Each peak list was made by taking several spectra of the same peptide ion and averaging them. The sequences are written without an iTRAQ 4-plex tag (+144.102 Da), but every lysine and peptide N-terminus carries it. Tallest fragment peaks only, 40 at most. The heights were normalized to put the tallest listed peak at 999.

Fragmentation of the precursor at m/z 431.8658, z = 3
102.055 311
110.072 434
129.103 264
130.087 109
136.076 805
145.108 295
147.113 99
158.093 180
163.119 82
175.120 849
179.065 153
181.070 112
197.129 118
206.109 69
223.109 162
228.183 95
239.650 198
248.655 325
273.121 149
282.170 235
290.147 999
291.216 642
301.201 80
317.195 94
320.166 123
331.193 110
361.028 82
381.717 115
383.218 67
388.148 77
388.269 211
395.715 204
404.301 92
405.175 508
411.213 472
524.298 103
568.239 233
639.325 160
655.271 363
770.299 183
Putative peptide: HEIDSYDDR (prob. 99%)
Chemical formula: C51[13C]3H80N15[15N]O21; Theoretical neutral mass: 1292.5755 Da; Bonds covered: 8 of 8; Order taken from the database: none
Interpreted peaks: {"290.147": "y(2)", "175.120": "y(1)", "136.076": "Y immonium", "405.175": "y(3)", "411.213": "b(2)", "110.072": "H immonium", "655.271": "y(5)", "102.055": "E immonium", "145.108": "tag ion", "282.170": "b(1)", "568.239": "y(4)", "770.299": "y(6)", "158.093": "y(1)-NH3", "639.325": "b(4)", "273.121": "y(2)-NH3", "320.166": "b(4)++", "524.298": "b(3)", "388.148": "y(3)-NH3", "206.109": "b(2)++", "383.218": "a(2)"}

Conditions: The sample is from Plasmodium falciparum. Frag. method: HCD.